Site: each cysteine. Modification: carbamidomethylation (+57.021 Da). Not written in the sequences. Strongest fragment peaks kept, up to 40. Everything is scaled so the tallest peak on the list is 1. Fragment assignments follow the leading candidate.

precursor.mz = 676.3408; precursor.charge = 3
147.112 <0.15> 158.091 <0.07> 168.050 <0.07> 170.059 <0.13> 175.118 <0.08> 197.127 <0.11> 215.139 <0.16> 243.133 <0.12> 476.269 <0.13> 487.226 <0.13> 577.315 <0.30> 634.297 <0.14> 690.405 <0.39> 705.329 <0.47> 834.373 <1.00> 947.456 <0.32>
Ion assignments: [(834.373, "b7"), (705.329, "b6"), (690.405, "y6"), (947.456, "b8"), (577.315, "y5"), (215.139, "LT internal"), (147.112, "y1"), (634.297, "b5"), (487.226, "b4"), (476.269, "y4"), (243.133, "EL internal"), (197.127, "LT-H2O internal")]
Hits:
1) SRNEFAELENFLTESIK	99%
Bond coverage: 9 of 16; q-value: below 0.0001; Organism: Glycine max

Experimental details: Sample species: Glycine max. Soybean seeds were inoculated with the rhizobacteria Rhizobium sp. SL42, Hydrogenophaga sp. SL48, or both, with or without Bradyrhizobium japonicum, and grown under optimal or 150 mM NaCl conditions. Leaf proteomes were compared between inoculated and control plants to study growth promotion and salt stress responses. Sample conditions: material: leaf; setting: growth chamber, vermiculite; time: 28 days after planting. Proteolytic enzyme: trypsin. Acquisition instrument: Q Exactive HF.